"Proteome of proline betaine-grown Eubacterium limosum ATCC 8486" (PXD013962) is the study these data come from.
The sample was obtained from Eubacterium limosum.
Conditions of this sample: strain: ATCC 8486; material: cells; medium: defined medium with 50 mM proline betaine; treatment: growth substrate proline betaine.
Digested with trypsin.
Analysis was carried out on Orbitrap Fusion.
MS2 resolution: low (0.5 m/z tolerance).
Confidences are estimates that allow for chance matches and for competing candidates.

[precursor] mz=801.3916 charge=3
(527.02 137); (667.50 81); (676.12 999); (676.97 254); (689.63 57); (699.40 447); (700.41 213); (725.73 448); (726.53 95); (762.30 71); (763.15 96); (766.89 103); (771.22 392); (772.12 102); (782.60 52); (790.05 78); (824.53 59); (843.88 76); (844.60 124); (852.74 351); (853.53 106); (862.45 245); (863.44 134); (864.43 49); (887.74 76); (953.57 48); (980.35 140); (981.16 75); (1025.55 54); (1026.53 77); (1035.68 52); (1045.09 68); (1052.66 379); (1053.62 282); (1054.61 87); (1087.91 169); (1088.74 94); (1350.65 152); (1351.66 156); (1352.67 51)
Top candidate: DISQGKPINVPNNYYPGDDPAK
Confidence: highly likely
Other candidates: none close
Theoretical neutral mass: 2401.1550 Da; Matched intensity: 75%; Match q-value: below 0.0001; Source protein: Homoserine O-acetyltransferase (metAA, A0AAC9QS66); Position in protein: 250-271; Species: Eubacterium limosum
Peak identities: 699.40 is y_7; 862.45 is y_8; 1025.55 is y_9; 1350.65 is y_12; 676.12 is y_12 2+; 782.60 is y_14 2+; 887.74 is y_16 2+; 980.35 is y_18 2+; 1087.91 is y_20 2+; 763.15 is y_21 3+; 953.57 is b_9; 1052.66 is b_10; 527.02 is b_10 2+; 689.63 is b_13 2+; 771.22 is b_14 2+; 852.74 is b_15 2+; 725.73 is y_13 2+ or y_20 3+; 700.41 is y_7 13C; 863.44 is y_8 13C; 1053.62 is b_10 13C; 1351.66 is y_12 13C